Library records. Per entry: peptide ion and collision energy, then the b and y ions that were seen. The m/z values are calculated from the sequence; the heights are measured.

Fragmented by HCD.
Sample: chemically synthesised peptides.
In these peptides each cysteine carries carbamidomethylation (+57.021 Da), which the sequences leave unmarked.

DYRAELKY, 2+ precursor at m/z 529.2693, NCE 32
182.081 31% y1
279.098 2% b2
310.176 27% y2
318.143 3% b5++
390.224 7% y6++
423.260 6% y3
435.199 7% b3
438.732 4% b7++
471.756 25% y7++
506.236 5% b4
623.340 1% y5
635.278 97% b5
748.362 100% b6
779.441 2% y6
876.457 21% b7

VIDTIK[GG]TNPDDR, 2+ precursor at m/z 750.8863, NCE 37
175.119 44% y1
213.160 34% b2
290.146 71% y2
328.187 20% b3
405.173 4% y3
429.234 20% b4
480.231 4% y7++
502.226 40% y4
536.773 2% y8++
542.318 3% b5
616.269 36% y5
717.316 93% y6
959.454 100% y7
1072.538 28% y8
1173.586 29% y9
1288.613 55% y10
1401.697 3% y11

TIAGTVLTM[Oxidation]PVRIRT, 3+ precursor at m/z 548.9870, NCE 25
215.139 33% b2
286.176 5% b3
495.282 4% y8++
543.314 4% b6
551.824 9% y9++
601.358 8% y10++
651.882 5% y11++
680.392 21% y12++
715.911 100% y13++

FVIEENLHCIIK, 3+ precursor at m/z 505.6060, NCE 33
147.113 65% y1
247.144 65% b2
260.197 35% y2
335.689 3% y5++
360.228 2% b3
373.281 16% y3
392.231 4% y6++
449.252 9% y7++
491.753 5% b8++
513.774 29% y8++
533.312 37% y4
578.295 57% y9++
634.837 100% y10++
670.370 56% y5
783.455 17% y6
982.499 2% b8
1026.540 44% y8
1155.583 33% y9